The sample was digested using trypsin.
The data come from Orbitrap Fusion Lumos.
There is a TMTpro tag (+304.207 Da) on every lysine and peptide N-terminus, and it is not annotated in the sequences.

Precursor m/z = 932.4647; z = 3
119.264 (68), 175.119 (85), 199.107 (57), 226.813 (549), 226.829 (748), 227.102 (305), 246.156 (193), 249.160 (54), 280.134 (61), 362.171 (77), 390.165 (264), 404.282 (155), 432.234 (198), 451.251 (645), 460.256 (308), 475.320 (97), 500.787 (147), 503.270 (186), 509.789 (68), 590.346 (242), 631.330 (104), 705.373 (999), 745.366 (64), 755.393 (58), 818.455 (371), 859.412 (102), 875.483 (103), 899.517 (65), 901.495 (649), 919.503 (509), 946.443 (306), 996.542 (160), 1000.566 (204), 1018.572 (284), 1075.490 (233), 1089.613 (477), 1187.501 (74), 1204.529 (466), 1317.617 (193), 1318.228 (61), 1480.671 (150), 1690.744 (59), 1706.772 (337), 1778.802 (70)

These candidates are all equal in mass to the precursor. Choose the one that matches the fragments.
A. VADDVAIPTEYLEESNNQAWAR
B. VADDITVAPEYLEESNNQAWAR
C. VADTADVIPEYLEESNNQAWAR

B, peptide VADDITVAPEYLEESNNQAWAR. The matched b and y ions number 17 for A, 21 for B and 17 for C.

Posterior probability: 99%
Fragment ions: 175.119: y1, 199.107: int(PE-CO), 227.102: int(PE), 246.156: y2, 390.165: int(PEY), 404.282: b1, 432.234: y3, 475.320: b2, 503.270: y4, 590.346: b3, 631.330: y5, 705.373: b4, 745.366: y6, 818.455: b5, 859.412: y7, 901.495: b6-H2O, 919.503: b6, 946.443: y8, 1000.566: b7-H2O, 1018.572: b7, 1075.490: y9, 1089.613: b8, 1187.501: y10-NH3, 1204.529: y10, 1317.617: y11, 1480.671: y12, 1706.772: y14